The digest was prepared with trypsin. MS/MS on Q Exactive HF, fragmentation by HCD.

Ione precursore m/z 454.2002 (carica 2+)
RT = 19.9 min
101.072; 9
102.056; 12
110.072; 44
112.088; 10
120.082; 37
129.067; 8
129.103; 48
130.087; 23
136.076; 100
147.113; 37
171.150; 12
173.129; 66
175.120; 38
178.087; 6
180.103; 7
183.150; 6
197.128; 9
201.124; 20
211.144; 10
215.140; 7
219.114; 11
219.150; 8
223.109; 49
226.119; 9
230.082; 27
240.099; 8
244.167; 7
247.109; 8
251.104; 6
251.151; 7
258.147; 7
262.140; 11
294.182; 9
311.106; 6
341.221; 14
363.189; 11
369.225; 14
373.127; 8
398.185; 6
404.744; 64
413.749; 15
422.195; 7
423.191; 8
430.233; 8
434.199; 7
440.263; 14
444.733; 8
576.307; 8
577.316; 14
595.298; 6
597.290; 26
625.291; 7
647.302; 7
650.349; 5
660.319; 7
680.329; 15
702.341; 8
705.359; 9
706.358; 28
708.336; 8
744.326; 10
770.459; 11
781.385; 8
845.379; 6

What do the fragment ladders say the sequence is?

The precursor at m/z 454.2002 with charge 2+ has a neutral mass of 906.386 Da.

Beginning at water plus a proton (19.018), read the y ions from the C-terminus:
y1 147.113: +128.095 = K
y2 262.140: +115.027 = D
y3 363.189: +101.049 = T
y5 597.290: +234.101 = possibly A + Y, or F + S, or H + P (order not shown)
y6 744.326: +147.036 = M(+15.99)
From the final y ion to the whole peptide (MH+): 163.07 = Y

So far the sequence reads YM(ox){234.101}TDK, with masses in place of the unread parts.

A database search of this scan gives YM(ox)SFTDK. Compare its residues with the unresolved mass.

SF weighs 234.100, for the gap of 234.101.
Calculated mass 906.379 Da; observed 906.386 Da.

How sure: 99%
Peak annotations:
F immonium 120.082
y1-H2O 129.103
y1-NH3 130.087
Y immonium 136.076
y1 147.113
b2-CH4SO 247.109
y2 262.140
b2 311.106
y3 363.189
y5 597.290
y6-CH4SO 680.329
y6 744.326